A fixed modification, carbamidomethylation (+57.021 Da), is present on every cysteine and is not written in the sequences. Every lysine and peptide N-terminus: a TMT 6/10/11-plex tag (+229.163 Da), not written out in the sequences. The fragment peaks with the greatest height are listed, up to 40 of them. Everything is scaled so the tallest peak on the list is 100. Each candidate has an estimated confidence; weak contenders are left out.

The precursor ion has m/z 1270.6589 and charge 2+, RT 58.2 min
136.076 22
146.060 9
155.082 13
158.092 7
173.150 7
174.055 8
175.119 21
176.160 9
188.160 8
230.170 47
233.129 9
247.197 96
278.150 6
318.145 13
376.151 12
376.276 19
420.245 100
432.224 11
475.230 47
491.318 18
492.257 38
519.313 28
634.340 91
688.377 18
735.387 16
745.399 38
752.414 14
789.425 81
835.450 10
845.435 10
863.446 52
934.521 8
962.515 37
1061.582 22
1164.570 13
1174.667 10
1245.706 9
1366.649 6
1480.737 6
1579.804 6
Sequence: W[+3.9949]VDTQVVLAMPYDTPVPGYR
Certainty: 90%
Modified residues: oxidation to kynurenine on W1
Formula: C114[13C]4H179N26[15N]O33S
Theoretical neutral mass: 2539.2984 Da
Precursor error: +1.9 ppm
Share of listed intensity explained: 75%
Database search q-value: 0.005
Observed mass: 2539.303 Da
Residues the ladder does not order: P11-D13, P15-V16, P17-Y19
Assignments: b_1 420.25, b_3 634.34, y_7 789.43, b_5 863.45, whole tag 230.17, y_4-NH3 475.23, y_4 492.26, b_6 962.52, b_2 519.31, imm. Y 136.08, b_7 1061.58, y_1 175.12, a_2 491.32, y_6 688.38, b_4 735.39, int. PGY 318.15, int. PG 155.08, y_10 1164.57, int. PYD 376.15, a_5 835.45, b_8 1174.67, b_5-H2O 845.44, b_9 1245.71, a_6 934.52, y_1-NH3 158.09, y_12 1366.65

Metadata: The analysed material came from Mus musculus. Recorded for this sample: strain: C57BL/6 background; material: tibialis anterior muscle; health: mixed: healthy and Duchenne muscular dystrophy models; time: 80 weeks of age; multiplexed genotypes: wild type, mdx, mdx52 (3 mice each); fraction: IEF fraction 24. Digest: trypsin. Mass spectrometer: Q Exactive. Fragmentation method: HCD.